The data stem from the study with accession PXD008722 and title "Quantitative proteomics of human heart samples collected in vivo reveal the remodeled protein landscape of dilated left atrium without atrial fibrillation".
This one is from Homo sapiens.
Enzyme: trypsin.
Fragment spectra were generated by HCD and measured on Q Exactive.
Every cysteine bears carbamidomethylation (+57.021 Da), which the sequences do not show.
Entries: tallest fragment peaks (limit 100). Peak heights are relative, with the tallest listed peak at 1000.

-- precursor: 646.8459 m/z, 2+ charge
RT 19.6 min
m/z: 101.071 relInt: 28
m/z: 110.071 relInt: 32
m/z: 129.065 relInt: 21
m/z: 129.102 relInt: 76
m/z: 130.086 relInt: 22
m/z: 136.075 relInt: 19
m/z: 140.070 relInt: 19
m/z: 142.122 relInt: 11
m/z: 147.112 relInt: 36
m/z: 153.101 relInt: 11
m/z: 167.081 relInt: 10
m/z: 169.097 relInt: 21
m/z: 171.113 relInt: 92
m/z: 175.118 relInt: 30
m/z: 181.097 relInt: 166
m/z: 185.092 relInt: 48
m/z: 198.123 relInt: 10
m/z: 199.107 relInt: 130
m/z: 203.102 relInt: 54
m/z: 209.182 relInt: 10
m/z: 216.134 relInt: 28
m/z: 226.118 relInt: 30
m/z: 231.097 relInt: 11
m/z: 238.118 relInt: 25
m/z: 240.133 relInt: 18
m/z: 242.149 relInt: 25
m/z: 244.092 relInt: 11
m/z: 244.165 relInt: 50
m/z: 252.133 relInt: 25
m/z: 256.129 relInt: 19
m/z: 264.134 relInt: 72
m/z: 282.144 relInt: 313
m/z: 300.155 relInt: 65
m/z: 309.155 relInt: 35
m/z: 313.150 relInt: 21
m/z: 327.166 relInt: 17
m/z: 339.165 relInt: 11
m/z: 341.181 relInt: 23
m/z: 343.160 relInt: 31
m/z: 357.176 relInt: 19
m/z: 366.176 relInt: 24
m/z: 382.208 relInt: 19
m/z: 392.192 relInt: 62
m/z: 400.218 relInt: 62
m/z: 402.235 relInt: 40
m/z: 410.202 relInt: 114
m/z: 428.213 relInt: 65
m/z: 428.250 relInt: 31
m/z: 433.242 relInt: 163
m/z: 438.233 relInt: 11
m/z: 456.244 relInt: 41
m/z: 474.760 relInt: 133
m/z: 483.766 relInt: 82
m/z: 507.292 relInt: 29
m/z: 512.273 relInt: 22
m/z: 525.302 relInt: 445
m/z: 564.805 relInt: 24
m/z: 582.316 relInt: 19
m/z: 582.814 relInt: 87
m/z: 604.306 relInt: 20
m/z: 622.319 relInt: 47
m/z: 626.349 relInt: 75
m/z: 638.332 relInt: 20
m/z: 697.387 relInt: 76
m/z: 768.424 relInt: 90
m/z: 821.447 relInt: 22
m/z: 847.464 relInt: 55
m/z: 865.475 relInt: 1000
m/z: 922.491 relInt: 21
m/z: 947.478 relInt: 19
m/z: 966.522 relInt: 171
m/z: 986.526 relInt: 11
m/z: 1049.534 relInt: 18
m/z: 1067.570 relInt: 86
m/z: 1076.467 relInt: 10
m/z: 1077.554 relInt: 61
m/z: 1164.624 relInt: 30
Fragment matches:
147.11 → y1
244.17 → y2
428.25 → y4
525.30 → y5
626.35 → y6
697.39 → y7
768.42 → y8
865.48 → y9
433.24 → y9 2+
966.52 → y10
483.77 → y10 2+
1067.57 → y11
1164.62 → y12
582.81 → y12 2+
129.07 → b2
226.12 → b3
327.17 → b4
428.21 → b5
129.10 → y1-H2O
130.09 → y1-NH3
507.29 → y5-H2O
847.46 → y9-H2O
474.76 → y10-H2O 2+
309.16 → b4-H2O
410.20 → b5-H2O
101.07 → a2
198.12 → a3
400.22 → a5
638.33 → precursor-NH3 2+
167.08 → int(PS-H2O)
169.10 → int(AP)
171.11 → int(PT-CO)
181.10 → int(PT-H2O)
185.09 → int(PS)
199.11 → int(PT)
203.10 → int(TT)
240.13 → int(PAA)
264.13 → int(PPS-H2O)
282.14 → int(PPS)
300.16 → int(PTT)
341.18 → int(TPAA)
438.23 → int(PAATP)
Proposed sequence: GAPTTPAATPPSPK
Chance of being right: 0.99
Formula: C57H93N15O19
Theoretical neutral mass: 1291.6772 Da
Precursor mass error: +0.0 ppm
Bonds covered: 11 of 13
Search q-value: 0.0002
Source protein: Nascent polypeptide-associated complex subunit alpha, muscle-specific form (NACA, E9PAV3)
Observed mass: 1291.677 Da
Stretches of unproven order: G1-A2, P11-S12